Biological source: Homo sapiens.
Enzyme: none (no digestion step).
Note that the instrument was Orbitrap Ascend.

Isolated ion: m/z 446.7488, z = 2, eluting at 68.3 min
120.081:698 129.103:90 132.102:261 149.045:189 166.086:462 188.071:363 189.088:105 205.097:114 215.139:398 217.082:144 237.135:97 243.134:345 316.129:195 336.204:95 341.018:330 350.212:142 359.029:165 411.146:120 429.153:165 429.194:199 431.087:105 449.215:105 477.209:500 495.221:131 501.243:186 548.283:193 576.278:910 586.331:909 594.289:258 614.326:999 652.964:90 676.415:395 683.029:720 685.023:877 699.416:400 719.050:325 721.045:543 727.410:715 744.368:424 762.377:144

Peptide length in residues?
8 residues long.

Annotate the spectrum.
166.086: y1, 676.415: y6, 217.082: b2, 501.243: b5, 614.326: b6, 727.410: b7, 189.088: a2, 586.331: a6, 699.416: a7, 120.081: imm F

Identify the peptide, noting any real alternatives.
SEGRAIIF
ID confidence: 95%
Competing matches: none found

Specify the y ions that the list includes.
y1 and y6.

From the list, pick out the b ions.
b2, b5, b6 and b7.

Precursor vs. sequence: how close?
Theoretical m/z = 446.7480, thus error = +1.8 ppm.

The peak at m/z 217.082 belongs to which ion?
At m/z 217.082: b2, corresponding to the first 2 residues (SE), charge 1+.